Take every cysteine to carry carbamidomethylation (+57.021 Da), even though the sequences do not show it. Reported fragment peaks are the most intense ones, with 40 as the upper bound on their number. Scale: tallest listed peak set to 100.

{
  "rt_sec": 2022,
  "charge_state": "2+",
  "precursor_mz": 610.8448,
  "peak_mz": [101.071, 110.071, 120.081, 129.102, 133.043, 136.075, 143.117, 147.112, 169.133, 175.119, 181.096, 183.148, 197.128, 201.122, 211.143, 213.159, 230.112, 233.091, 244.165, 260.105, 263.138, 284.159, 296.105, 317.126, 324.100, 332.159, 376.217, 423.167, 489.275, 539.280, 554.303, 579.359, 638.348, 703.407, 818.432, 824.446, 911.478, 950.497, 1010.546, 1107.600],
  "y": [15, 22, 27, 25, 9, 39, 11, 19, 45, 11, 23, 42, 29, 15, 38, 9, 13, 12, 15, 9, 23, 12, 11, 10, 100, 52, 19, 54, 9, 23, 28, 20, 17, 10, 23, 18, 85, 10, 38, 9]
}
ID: IPVSSVVYTQK (prob. 99%)
Modifications: none
Elemental formula: C56H93N13O17
Theoretical neutral mass: 1219.6812 Da
Share of listed intensity explained: 43%
From protein: Mammalian ependymin-related protein 1-like (LOC116299581, A0A6P8I695)
Residues: 159-169
Precursor neutral mass: 1219.675 Da
Cleavage: one end was not made by the enzyme
Residues the ladder does not order: S5-V6, T9-Q10
What each peak is: {"Imm-Q": 101.071, "y1-H2O+": 129.102, "Imm-Y": 136.075, "y1+": 147.112, "a2+": 183.148, "b2+": 211.143, "internal-PVS": 284.159, "y3+": 376.217, "y4+": 539.280, "y10++": 554.303, "y5+": 638.348, "y7+": 824.446, "y8+": 911.478, "y9+": 1010.546, "y10+": 1107.600}

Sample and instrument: Sample organism: Actinia fragacea. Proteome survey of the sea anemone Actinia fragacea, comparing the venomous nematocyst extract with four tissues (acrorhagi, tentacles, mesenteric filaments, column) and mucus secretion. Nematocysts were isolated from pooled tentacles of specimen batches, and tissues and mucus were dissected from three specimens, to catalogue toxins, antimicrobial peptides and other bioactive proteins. Sample conditions: extract: SDT buffer protein extract, trypsin digest. Enzyme: trypsin. The spectra come from Q Exactive HF, and fragmentation was by HCD.